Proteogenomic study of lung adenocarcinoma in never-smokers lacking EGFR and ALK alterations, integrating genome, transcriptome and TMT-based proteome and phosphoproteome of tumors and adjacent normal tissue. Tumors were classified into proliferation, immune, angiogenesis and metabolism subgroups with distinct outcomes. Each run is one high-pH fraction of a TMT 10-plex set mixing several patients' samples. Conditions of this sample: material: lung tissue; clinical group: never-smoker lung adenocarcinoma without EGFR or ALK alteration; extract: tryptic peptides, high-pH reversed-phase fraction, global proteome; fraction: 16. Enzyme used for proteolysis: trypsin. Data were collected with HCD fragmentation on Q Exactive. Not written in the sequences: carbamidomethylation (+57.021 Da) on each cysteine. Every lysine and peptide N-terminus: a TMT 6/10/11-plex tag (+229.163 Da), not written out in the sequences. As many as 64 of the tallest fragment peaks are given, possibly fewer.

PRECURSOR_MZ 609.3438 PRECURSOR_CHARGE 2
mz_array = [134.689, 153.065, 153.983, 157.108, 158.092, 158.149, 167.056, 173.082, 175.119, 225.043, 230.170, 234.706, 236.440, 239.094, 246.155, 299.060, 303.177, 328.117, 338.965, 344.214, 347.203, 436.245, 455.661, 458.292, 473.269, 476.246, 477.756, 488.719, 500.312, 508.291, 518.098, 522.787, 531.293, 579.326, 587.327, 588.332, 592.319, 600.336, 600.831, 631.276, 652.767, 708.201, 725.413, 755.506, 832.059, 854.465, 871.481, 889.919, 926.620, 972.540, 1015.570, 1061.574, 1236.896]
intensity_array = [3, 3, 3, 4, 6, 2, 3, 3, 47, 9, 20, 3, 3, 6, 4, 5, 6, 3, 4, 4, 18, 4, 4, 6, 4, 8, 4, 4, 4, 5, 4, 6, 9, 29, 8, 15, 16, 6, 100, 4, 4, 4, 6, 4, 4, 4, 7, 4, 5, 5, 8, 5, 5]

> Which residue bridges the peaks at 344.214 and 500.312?
The interval measures 156.098 and matches arginine (R), residue mass 156.101.

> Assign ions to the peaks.
157.108 = y_1-H2O | 158.092 = y_1-NH3 | 175.119 = y_1 | 230.170 = tag ion | 246.155 = y_2 | 344.214 = b_1 | 347.203 = y_3 | 436.245 = b_5++ | 476.246 = y_4 | 500.312 = b_2 | 600.336 = precursor-H2O++ | 600.831 = precursor-NH3++ | 725.413 = b_4-NH3 | 871.481 = b_5

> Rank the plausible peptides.
- NRLEETAR, probability 98%

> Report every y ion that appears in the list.
y1, y2, y3 and y4.